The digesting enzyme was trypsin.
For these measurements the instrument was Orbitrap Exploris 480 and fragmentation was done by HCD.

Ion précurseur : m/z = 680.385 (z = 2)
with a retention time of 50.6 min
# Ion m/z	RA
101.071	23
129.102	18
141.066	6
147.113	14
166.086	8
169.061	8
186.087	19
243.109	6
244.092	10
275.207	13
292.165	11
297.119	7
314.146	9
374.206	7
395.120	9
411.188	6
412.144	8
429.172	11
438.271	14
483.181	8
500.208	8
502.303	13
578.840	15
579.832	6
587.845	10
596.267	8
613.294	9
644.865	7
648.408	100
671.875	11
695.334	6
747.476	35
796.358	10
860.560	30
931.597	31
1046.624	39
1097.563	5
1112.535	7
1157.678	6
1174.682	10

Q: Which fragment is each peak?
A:
mz,ion
147.113,y1
275.207,y2
438.271,y3
648.408,y5
747.476,y6
860.560,y7
931.597,y8
1046.624,y9
1174.682,y10
587.845,y10 2+
644.865,y11 2+
186.087,b2
314.146,b3
429.172,b4
500.208,b5
613.294,b6
129.102,y1-H2O
578.840,y10-H2O 2+
169.061,b2-NH3
297.119,b3-NH3
412.144,b4-NH3
483.181,b5-NH3
596.267,b6-NH3
695.334,b7-NH3
671.875,precursor-NH3 2+
243.109,internal NQ
244.092,internal QD
292.165,internal YK
374.206,internal PIY
502.303,internal PIYK
101.071,imm(Q)

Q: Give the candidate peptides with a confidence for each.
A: {"ANQDALVPIYKK": "99%"}

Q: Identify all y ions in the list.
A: y1, y2, y3, y5, y6, y7, y8, y9, y10 and y11.

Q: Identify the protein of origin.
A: OmpH family outer membrane protein (DWX27_18275, A0AAQ0RRN4, Bacteroides intestinalis), residues 110 to 121.

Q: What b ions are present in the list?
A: b2, b3, b4, b5 and b6.